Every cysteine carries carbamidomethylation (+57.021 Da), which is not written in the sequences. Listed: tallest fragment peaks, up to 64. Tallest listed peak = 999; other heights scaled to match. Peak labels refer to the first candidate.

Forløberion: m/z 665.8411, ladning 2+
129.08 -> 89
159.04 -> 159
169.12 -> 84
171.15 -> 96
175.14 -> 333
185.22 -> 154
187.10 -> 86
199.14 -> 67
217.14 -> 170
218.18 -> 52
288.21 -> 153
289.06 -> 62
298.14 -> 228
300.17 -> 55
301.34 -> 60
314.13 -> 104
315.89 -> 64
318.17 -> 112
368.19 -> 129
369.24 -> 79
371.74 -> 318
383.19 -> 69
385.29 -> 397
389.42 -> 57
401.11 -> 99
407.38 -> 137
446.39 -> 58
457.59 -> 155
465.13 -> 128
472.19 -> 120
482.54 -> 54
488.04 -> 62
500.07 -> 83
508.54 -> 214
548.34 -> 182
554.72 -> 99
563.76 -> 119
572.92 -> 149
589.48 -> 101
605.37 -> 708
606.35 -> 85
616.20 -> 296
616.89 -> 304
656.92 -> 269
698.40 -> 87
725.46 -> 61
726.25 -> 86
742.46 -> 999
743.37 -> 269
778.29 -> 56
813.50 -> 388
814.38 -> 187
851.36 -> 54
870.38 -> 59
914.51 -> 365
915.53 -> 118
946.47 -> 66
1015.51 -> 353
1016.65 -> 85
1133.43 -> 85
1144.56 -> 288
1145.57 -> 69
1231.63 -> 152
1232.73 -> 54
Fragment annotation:
- y1, 175.14
- y3, 385.29
- y4, 548.34
- y5, 605.37
- y6, 742.46
- y6 2+, 371.74
- y7, 813.50
- y7 2+, 407.38
- y8, 914.51
- y9, 1015.51
- y9 2+, 508.54
- y10, 1144.56
- y10 2+, 572.92
- y11, 1231.63
- b2, 187.10
- b7, 726.25
- b9, 946.47
- y3-NH3, 368.19
- y6-NH3, 725.46
- y10-H2O 2+, 563.76
- b2-H2O, 169.12
- b3-H2O, 298.14
- a2, 159.04
- a7, 698.40
- y2 or a3, 288.21
- precursor-H2O 2+, 656.92
- y5 isotope, 606.35
- y6 isotope, 743.37
- y7 isotope, 814.38
- y8 isotope, 915.53
- y9 isotope, 1016.65
- y10 isotope, 1145.57
- y11 isotope, 1232.73
Assignment: VSETTAHGYPIR, probability 99%
Chemical formula: C58H91N17O19; Theoretical neutral mass: 1329.6677 Da; Share of listed intensity explained: 70%; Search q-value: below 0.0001; Protein match: Type 1 encapsulin shell protein (MSMEG_5830, A0R4H0); Position in protein: 181-192; Residues whose order the peaks leave open: P10-I11

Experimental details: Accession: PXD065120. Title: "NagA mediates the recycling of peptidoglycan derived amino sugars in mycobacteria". Sample from Mycolicibacterium smegmatis. Digestion of the proteins employed trypsin. Spectrometer: Orbitrap Fusion. Fragments were measured at unit resolution, so match them within 0.5 m/z.